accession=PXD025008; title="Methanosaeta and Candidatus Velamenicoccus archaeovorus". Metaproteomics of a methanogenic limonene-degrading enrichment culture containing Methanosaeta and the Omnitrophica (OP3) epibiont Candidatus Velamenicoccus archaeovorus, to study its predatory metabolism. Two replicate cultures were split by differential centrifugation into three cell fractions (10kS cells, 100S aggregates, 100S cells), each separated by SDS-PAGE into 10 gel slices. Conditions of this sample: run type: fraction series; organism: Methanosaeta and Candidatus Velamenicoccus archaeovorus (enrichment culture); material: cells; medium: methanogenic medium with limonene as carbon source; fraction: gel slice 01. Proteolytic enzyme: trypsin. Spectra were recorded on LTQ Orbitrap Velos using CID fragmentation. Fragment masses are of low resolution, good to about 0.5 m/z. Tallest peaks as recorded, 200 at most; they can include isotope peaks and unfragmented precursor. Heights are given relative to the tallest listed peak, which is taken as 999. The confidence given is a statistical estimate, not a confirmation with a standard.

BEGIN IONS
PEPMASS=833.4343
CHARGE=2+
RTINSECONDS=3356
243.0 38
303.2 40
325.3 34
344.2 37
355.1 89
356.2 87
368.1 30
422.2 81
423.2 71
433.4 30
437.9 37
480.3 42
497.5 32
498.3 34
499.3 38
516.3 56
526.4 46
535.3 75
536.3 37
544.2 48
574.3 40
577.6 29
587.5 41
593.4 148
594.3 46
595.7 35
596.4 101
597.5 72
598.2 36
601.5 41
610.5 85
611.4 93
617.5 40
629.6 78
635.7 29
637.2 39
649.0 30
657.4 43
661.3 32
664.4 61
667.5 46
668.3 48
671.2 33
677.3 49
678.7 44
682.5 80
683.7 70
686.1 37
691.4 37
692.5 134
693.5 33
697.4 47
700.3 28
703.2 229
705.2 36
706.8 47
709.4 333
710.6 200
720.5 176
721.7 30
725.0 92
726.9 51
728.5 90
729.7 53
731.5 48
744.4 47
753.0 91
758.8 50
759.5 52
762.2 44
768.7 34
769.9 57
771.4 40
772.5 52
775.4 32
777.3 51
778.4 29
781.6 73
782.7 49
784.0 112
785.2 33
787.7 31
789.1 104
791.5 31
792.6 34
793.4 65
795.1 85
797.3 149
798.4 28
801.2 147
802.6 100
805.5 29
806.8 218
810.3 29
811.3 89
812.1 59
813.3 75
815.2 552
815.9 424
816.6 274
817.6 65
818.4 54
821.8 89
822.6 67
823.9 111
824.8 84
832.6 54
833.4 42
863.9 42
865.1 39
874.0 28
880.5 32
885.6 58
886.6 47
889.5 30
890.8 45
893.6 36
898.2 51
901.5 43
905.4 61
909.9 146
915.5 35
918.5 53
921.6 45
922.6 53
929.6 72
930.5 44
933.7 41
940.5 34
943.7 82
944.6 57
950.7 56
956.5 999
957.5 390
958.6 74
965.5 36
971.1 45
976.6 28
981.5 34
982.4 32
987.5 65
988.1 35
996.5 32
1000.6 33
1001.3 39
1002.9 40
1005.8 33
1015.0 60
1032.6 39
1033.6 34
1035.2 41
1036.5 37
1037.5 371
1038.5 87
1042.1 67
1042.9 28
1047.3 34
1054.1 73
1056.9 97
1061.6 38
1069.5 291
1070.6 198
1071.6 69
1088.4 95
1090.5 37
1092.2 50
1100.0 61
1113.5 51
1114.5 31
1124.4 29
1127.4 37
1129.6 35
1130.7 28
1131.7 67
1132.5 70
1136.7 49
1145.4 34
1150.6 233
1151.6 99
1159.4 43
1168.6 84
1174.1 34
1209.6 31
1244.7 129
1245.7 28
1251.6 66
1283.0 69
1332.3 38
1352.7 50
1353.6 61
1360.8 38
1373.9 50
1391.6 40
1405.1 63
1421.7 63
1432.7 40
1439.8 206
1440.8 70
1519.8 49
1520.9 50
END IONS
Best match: LISTTLDEEEIFQK
ID confidence: 99%
Chemical formula: C74H120N16O27
Calculated mass: 1664.8509 Da
Explained intensity: 14%
Bonds covered: 10 of 13
Neutral mass: 1664.854 Da
Stretches of unproven order: F12-Q13
Annotation: 422.2 (y3) | 535.3 (y4) | 664.4 (y5) | 793.4 (y6) | 922.6 (y7) | 1037.5 (y8) | 1150.6 (y9) | 1352.7 (y11) | 1439.8 (y12) | 720.5 (y12^2) | 516.3 (b5) | 744.4 (b7) | 1131.7 (b10) | 1244.7 (b11) | 1519.8 (b13) | 498.3 (b5-H2O) | 611.4 (b6-H2O) | 1038.5 (y8+i) | 1151.6 (y9+i) | 1245.7 (b11+i) | 1440.8 (y12+i) | 1520.9 (b13+i)